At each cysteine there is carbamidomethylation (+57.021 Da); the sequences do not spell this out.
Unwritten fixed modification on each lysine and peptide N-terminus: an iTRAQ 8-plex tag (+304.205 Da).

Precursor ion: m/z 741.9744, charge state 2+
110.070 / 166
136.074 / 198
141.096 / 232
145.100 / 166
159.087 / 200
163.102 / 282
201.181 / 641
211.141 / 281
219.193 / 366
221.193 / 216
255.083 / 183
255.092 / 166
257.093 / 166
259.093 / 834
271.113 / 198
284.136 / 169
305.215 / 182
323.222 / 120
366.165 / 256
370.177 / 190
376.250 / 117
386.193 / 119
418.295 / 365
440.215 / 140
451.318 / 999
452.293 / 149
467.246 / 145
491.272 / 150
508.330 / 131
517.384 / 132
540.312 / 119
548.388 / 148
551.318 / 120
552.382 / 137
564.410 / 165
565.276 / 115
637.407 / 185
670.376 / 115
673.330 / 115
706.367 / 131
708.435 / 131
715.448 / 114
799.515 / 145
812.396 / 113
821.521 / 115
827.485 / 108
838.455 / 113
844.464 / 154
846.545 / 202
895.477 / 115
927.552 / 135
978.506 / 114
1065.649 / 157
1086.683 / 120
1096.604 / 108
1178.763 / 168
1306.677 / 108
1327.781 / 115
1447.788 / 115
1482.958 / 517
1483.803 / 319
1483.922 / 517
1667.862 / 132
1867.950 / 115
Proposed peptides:
1. ILMLAWK [firm]
Molecular formula: C57[13C]14H119N15[15N]2O14S
Calculated mass: 1481.9254 Da
Intensity explained: 18%
Cleavages seen: 5 of 6
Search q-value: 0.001
Protein match: Defective in cullin neddylation protein (Ahy_A09g046678, A0A445BQL5)
Species: Arachis hypogaea
Neutral mass: 1481.934 Da
Peak identities:
110.070 / 166 <unassigned>
136.074 / 198 <unassigned>
141.096 / 232 <unassigned>
145.100 / 166 <unassigned>
159.087 / 200 <unassigned>
163.102 / 282 <unassigned>
201.181 / 641 <unassigned>
211.141 / 281 <unassigned>
219.193 / 366 <unassigned>
221.193 / 216 <unassigned>
255.083 / 183 <unassigned>
255.092 / 166 <unassigned>
257.093 / 166 <unassigned>
259.093 / 834 <unassigned>
271.113 / 198 <unassigned>
284.136 / 169 <unassigned>
305.215 / 182 <tag ion>
323.222 / 120 <unassigned>
366.165 / 256 <unassigned>
370.177 / 190 <unassigned>
376.250 / 117 <unassigned>
386.193 / 119 <unassigned>
418.295 / 365 <b1>
440.215 / 140 <unassigned>
451.318 / 999 <y1>
452.293 / 149 <unassigned>
467.246 / 145 <unassigned>
491.272 / 150 <unassigned>
508.330 / 131 <unassigned>
517.384 / 132 <unassigned>
540.312 / 119 <unassigned>
548.388 / 148 <unassigned>
551.318 / 120 <unassigned>
552.382 / 137 <unassigned>
564.410 / 165 <unassigned>
565.276 / 115 <unassigned>
637.407 / 185 <y2>
670.376 / 115 <unassigned>
673.330 / 115 <unassigned>
706.367 / 131 <unassigned>
708.435 / 131 <y3>
715.448 / 114 <unassigned>
799.515 / 145 <unassigned>
812.396 / 113 <unassigned>
821.521 / 115 <y4>
827.485 / 108 <unassigned>
838.455 / 113 <unassigned>
844.464 / 154 <unassigned>
846.545 / 202 <b5>
895.477 / 115 <unassigned>
927.552 / 135 <unassigned>
978.506 / 114 <unassigned>
1065.649 / 157 <y6>
1086.683 / 120 <unassigned>
1096.604 / 108 <unassigned>
1178.763 / 168 <unassigned>
1306.677 / 108 <unassigned>
1327.781 / 115 <unassigned>
1447.788 / 115 <unassigned>
1482.958 / 517 <unassigned>
1483.803 / 319 <unassigned>
1483.922 / 517 <unassigned>
1667.862 / 132 <unassigned>
1867.950 / 115 <unassigned>

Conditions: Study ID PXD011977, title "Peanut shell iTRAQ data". Species: Arachis hypogaea. Recorded for this sample: run type: fraction series; material: shell; extract: high-pH reversed-phase peptide fraction; itraq channels: mixed treatment conditions. Enzyme used for proteolysis: trypsin. MS used: TripleTOF 5600.